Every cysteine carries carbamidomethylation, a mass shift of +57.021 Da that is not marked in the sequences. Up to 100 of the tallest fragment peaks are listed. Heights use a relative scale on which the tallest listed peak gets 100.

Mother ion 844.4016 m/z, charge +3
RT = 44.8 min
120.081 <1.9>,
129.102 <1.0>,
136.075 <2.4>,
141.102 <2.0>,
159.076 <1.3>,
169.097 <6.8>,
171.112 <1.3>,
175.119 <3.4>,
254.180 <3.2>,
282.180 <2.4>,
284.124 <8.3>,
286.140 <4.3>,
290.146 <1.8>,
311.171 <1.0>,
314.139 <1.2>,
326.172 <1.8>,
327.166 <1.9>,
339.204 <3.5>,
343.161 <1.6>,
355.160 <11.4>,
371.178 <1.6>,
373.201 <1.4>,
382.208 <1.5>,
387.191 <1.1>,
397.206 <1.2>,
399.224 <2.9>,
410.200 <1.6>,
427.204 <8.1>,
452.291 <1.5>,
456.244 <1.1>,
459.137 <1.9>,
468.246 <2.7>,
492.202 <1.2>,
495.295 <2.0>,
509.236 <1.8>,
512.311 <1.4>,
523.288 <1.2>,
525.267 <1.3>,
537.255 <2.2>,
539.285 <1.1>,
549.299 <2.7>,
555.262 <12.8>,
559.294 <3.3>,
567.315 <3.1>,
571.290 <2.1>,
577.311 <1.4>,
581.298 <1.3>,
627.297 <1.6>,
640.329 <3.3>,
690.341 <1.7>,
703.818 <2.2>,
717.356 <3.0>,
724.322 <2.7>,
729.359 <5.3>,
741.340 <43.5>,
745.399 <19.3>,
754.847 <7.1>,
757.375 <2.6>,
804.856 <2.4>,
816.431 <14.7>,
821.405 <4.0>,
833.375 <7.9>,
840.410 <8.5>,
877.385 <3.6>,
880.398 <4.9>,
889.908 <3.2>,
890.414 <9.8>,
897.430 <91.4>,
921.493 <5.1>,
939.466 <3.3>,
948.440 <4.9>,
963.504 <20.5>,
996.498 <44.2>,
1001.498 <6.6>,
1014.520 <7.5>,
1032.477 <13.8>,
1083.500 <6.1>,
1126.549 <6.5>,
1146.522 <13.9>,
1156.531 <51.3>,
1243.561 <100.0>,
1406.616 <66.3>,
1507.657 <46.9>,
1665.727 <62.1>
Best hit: DAPAIGIDLGTTYSCVGVWQHDR [0.99]
Calculated mass: 2530.1911 Da
Precursor mass error: -3.2 ppm
Share of listed intensity explained: 77%
Source protein: Heat shock protein 70 (PPAR00522_LOCUS20718, A0A7S0YS78)
Protein positions: 4-26
Observed mass: 2530.183 Da
Order taken from the database: D1-P3, I7-D8
Annotated peaks:
ion	m/z
y10	1243.561
y7	897.430
y11	1406.616
y14	1665.727
y9	1156.531
y12	1507.657
y8	996.498
y5	741.340
y18²⁺	1032.477
y4	555.262
b4	355.160
y6	840.410
b3	284.124
y3	427.204
y14²⁺	833.375
AP internal	169.097
y7-NH3	880.398
GID internal	286.140
PAIG internal	339.204
y1	175.119
y15²⁺	889.908
PAIGID internal	567.315
IGID internal	399.224
b5	468.246
y5-NH3	724.322
y13²⁺	804.856
Imm-Y	136.075
PAI internal	282.180
y4-H2O	537.255
y11²⁺	703.818
AP-CO internal	141.102
a4	327.166
y2	290.146
y5²⁺	371.178
a2	159.076
IG internal	171.112
b6	525.267

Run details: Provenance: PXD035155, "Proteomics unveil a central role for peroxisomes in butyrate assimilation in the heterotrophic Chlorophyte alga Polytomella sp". The sample was prepared from Polytomella sp. SAG 198.80. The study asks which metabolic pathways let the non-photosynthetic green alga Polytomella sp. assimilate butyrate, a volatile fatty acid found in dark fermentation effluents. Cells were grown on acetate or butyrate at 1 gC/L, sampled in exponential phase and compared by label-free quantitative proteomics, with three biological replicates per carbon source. Sample conditions: strain: SAG 198.80; material: cells; medium: HBP medium with butyrate (1 gC/L); time: exponential growth phase. Enzyme: trypsin. The instrument used was Q Exactive HF.